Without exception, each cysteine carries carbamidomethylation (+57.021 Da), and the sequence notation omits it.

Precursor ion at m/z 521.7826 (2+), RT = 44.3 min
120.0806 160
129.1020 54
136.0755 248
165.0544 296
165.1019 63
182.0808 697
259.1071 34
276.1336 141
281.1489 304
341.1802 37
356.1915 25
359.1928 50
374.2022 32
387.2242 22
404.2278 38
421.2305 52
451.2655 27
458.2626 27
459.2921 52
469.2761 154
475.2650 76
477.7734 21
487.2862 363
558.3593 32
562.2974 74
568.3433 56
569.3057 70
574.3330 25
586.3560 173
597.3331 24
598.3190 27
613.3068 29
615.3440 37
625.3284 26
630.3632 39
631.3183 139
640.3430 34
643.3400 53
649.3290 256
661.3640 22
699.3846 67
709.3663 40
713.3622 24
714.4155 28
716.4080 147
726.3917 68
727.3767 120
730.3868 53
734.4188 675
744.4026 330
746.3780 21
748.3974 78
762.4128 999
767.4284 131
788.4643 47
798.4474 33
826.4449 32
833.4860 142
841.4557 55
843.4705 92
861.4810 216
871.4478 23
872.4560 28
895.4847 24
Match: FQKASSIVY
Certainty: confident
Formula: C49H75N11O14
Neutral mass: 1041.551 Da
Order taken from the database: none
Peak assignments:
120.0806: imm F
136.0755: imm Y
182.0808: y(1)
259.1071: b(2)-NH3
276.1336: b(2)
281.1489: y(2)
359.1928: int(ASSI)
374.2022: int(KASS)
387.2242: int(SSIV)
404.2278: b(3)
475.2650: b(4)
562.2974: b(5)
631.3183: b(6)-H2O
649.3290: b(6)
734.4188: a(7)
744.4026: b(7)-H2O
762.4128: b(7)
767.4284: y(7)
833.4860: a(8)
843.4705: b(8)-H2O
861.4810: b(8)
895.4847: y(8)

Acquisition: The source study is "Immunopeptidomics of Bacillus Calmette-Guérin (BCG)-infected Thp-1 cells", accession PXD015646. Recorded for this sample: organism: Homo sapiens infected with Mycobacterium bovis BCG; strain: THP-1; material: macrophage-like cells (PMA-differentiated); treatment: infection with BCG-GFP; extract: HLA class I-bound peptides (W6/32 immunoprecipitation); fraction: pooled odd HPLC fractions. A protease was not used on the sample before the peptides were measured. The instrument used was Orbitrap Fusion Lumos.